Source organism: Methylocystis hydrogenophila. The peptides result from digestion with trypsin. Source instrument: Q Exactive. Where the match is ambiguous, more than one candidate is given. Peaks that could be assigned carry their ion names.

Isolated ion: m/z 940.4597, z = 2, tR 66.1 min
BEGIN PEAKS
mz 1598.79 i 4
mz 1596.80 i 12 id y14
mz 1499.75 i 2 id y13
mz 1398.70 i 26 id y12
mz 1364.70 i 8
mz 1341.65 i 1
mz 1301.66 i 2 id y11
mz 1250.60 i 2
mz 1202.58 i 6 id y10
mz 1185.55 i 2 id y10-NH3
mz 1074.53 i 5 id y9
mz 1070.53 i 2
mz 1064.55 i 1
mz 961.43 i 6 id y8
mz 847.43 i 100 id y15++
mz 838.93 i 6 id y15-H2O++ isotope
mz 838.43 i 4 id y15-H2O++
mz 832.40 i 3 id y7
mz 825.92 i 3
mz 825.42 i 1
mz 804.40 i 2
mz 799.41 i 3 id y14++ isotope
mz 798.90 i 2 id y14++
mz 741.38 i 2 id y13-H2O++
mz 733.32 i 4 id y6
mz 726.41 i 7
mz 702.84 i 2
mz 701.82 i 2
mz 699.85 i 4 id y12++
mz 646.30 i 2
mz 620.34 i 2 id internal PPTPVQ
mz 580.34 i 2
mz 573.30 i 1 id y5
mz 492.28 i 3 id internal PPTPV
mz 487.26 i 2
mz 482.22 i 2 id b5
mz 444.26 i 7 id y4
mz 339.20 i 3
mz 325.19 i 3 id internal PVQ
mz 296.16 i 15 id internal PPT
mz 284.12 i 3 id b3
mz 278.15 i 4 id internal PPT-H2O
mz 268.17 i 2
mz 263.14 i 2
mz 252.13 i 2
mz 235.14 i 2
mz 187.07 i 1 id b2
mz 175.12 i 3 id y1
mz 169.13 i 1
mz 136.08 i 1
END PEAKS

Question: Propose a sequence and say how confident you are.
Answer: DAPPTPVQIEVC[+57.0215]EPTAR
How sure: 99%